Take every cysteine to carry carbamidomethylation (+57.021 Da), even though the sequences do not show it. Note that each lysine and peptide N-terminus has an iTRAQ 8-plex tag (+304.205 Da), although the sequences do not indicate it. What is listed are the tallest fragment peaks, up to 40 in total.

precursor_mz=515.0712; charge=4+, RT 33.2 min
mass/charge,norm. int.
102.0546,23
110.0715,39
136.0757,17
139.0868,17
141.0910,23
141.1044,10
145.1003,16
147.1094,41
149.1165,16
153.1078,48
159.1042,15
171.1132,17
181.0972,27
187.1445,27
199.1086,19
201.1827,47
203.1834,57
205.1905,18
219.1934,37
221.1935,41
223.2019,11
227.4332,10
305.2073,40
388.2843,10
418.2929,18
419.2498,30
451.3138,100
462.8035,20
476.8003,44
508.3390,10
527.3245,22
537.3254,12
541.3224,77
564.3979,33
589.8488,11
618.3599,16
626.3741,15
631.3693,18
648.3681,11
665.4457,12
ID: NTKEPTLTLK
Reliability: 99%
Monoisotopic mass: 2056.2660 Da | Precursor mass error: -5.0 ppm | Matched intensity: 32% | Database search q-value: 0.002 | Neutral mass: 2056.256 Da
Explained peaks: {"451.31": "y1", "541.32": "b4++", "476.80": "b3++", "564.40": "y2", "419.25": "b1", "102.05": "immonium E", "631.37": "b6-H2O++", "665.45": "y3", "589.85": "b5++"}

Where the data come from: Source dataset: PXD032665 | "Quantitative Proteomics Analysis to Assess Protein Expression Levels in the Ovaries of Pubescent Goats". The sample is from Capra hircus. Recorded for this sample: strain: Anhui white goat; material: ovary; itraq mix: prepubertal and pubertal ovaries. Proteins were subjected to digestion with trypsin. These spectra were measured on Q Exactive HF.